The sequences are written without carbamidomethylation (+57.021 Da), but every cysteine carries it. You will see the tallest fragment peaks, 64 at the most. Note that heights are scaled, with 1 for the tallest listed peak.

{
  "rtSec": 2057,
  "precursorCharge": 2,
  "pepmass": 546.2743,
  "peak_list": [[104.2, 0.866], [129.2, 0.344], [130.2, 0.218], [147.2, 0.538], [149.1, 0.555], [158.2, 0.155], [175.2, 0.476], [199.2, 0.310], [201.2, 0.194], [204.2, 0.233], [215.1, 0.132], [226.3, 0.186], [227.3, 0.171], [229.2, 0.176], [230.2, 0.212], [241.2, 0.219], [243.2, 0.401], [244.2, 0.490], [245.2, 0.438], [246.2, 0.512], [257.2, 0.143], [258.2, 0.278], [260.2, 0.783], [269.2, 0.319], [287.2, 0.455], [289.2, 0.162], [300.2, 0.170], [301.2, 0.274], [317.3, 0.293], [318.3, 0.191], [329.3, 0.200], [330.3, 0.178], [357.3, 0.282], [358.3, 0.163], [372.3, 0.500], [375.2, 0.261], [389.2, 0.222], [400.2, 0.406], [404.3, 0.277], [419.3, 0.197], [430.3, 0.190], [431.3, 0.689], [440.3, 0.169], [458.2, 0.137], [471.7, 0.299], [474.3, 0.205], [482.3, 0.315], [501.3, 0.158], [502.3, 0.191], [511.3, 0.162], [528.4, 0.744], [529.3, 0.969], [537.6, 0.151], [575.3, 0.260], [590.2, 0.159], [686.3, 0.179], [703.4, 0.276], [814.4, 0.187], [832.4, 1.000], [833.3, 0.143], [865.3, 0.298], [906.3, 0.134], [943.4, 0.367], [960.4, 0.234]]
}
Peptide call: MQEQTVEVK (very strong, 99%)
Modified residues: none
Calculated monoisotopic mass: 1090.5329 Da
Intensity explained: 28%
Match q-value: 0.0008
Source protein: Uncharacterized protein (SPN3US_0201, G5DEU4)
Position in protein: 321-329
Order taken from the database: none
Matched peaks:
832.4 y7
260.2 b2
147.2 y1
246.2 y2
243.2 b2-NH3
129.2 y1-H2O
357.3 y3-H2O
703.4 y6
375.2 y3
575.3 y5
960.4 y8
389.2 b3
474.3 y4
537.6 prec-H2O²⁺
833.3 y7 13C

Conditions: Taxon: Salmonella phage SPN3US. Conditions of this sample: material: cells; medium: M9CA medium with glucose. Protease for the digest: trypsin. Instrument used: Orbitrap Fusion Lumos. Fragment masses are of low resolution, good to about 0.5 m/z.